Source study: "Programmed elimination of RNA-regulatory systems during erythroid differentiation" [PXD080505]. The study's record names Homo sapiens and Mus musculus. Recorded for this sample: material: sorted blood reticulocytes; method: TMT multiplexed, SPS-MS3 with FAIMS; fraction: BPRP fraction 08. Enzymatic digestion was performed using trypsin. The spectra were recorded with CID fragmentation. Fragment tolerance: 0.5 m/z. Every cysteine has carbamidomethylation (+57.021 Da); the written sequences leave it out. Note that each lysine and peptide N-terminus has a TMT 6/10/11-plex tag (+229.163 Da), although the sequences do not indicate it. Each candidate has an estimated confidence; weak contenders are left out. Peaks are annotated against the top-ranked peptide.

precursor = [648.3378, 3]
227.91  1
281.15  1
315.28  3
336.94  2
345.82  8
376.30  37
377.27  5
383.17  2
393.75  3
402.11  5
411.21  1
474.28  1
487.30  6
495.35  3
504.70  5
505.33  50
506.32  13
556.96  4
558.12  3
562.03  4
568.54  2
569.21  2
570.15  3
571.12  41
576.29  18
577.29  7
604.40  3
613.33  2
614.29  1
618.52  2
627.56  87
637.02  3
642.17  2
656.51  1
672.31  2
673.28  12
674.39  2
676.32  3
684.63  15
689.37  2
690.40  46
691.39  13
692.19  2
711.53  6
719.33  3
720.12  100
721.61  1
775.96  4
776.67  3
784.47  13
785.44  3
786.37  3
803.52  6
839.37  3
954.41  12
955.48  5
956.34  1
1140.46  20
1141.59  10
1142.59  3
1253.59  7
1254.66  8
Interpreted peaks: 720.12 -> b10^2, 627.56 -> b8^2, 505.33 -> y2, 690.40 -> y4, 571.12 -> b7^2, 376.30 -> y1, 1140.46 -> b7, 576.29 -> y3, 684.63 -> b9^2, 506.32 -> y2+i, 691.39 -> y4+i, 784.47 -> b11^2, 673.28 -> y4-NH3, 954.41 -> b6, 1141.59 -> b7+i, 345.82 -> y4^2, 1253.59 -> b8, 577.29 -> y3+i, 487.30 -> y2-H2O, 803.52 -> y5, 377.27 -> y1+i, 955.48 -> b6+i, 495.35 -> y6^2, 786.37 -> y5-NH3, 676.32 -> b4, 839.37 -> b5, 674.39 -> y4-NH3+i, 672.31 -> y4-H2O, 474.28 -> b2
Ranked matches:
- MLSDYDWINAEK - 99%
Explained intensity: 86% | Neutral mass: 1941.992 Da | Order not shown by the fragments: M1-L2, S3-D4